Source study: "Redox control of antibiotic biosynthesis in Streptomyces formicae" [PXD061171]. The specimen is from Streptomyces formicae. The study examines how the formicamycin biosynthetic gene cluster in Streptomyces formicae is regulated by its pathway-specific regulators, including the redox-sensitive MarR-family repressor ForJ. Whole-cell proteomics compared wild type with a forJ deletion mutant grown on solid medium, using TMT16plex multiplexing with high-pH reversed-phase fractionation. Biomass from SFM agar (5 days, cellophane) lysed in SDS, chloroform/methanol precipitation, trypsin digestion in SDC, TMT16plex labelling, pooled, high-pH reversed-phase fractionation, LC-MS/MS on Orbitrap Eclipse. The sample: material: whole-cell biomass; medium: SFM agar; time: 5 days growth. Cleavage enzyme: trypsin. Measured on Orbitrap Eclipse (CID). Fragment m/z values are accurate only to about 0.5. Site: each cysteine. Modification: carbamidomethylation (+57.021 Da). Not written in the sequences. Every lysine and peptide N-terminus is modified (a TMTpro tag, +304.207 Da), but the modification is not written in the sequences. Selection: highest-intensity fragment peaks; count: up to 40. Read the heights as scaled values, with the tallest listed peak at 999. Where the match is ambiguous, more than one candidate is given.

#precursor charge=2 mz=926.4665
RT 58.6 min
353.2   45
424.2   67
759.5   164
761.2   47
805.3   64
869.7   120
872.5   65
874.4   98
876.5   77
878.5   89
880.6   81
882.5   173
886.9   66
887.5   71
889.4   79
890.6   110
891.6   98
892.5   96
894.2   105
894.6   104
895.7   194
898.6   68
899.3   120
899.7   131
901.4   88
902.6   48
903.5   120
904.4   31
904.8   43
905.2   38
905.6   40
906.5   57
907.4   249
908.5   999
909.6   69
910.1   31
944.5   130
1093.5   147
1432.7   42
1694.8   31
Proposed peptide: DSESTGPDGELATLR
Confidence in the match: 60%
Close rivals: none of these, 40%
Measured neutral mass: 1850.918 Da
Annotation: 759.5 [y7], 874.4 [y8], 1093.5 [b8], 1432.7 [y14]